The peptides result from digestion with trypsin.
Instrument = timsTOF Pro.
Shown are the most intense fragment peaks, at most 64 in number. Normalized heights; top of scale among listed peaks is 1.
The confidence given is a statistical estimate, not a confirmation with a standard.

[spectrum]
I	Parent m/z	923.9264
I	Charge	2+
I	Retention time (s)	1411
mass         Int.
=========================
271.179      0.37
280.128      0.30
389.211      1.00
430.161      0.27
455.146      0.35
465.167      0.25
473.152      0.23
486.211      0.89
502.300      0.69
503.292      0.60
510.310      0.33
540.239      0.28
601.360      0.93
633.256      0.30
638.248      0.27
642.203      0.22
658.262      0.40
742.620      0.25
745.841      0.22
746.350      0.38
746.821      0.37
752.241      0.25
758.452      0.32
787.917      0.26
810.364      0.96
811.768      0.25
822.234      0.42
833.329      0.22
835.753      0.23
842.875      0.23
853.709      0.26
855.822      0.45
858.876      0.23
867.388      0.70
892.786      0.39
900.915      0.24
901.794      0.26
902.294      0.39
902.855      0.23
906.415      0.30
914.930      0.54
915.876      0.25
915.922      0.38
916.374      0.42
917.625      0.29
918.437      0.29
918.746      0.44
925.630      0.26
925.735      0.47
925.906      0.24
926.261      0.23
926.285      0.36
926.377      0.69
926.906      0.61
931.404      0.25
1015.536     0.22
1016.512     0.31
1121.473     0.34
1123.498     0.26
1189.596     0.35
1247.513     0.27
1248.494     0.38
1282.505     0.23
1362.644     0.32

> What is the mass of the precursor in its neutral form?
(m/z − 1.00728) × 2 = 1845.838 Da.

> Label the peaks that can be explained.
389.21 is y4; 810.36 is y16(2+); 601.36 is y6; 486.21 is b4; 867.39 is y17(2+); 502.30 is y5; 914.93 is precursor-18(2+); 658.26 is b6; 1189.60 is y12; 858.88 is y17-17(2+); 1015.54 is y10; 745.84 is y15(2+)

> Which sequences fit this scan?
INEEDGSSEEGVVINAGK 98%

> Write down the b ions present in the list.
b4 and b6.

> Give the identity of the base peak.
Identity of m/z 389.211: y4 - the last 4 residues (NAGK), charge 1+.

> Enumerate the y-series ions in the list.
y4, y5, y6, y10, y12, y15, y16 and y17.